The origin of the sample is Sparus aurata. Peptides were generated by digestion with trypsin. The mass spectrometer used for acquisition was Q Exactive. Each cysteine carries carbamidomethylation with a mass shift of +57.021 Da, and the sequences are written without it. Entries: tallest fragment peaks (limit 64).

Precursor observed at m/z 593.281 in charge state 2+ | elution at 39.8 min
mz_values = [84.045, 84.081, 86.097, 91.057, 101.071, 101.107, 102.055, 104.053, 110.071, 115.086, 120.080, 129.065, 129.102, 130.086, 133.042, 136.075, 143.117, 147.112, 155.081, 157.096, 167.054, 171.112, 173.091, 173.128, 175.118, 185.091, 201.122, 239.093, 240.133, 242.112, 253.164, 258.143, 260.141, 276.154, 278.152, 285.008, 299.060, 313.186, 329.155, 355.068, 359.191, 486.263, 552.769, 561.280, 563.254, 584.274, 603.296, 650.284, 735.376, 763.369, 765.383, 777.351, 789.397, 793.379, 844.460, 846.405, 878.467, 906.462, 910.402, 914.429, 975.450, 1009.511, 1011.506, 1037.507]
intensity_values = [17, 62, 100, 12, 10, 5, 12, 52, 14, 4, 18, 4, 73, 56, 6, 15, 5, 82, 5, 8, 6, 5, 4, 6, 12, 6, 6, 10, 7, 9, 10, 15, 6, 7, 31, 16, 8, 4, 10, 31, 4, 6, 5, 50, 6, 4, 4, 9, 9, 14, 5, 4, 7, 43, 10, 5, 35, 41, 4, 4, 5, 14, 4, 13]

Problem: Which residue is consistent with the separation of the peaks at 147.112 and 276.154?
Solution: The spacing of 129.042 matches glutamate (E), whose residue mass is 129.043.

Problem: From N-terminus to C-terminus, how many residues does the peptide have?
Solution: Residue count: 10.

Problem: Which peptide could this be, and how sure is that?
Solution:
1. RGDYASLM[Oxidation]EK - 0.99

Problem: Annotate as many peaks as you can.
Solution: 147.112: y1, 276.154: y2, 329.155: b3, 563.254: b5, 650.284: b6, 763.369: b7, 910.402: b8, 129.102: y1-H2O, 130.086: y1-NH3, 258.143: y2-H2O, 359.191: y3-CH4SO, 846.405: b8-CH4SO, 975.450: b9-CH4SO, 735.376: a7, 561.280: prec-CH4SO(2+), 584.274: prec-H2O(2+), 84.045: imm E-H2O, 84.081: imm K-NH3, 86.097: imm L/I, 101.107: imm K, 102.055: imm E, 104.053: imm M, 136.075: imm Y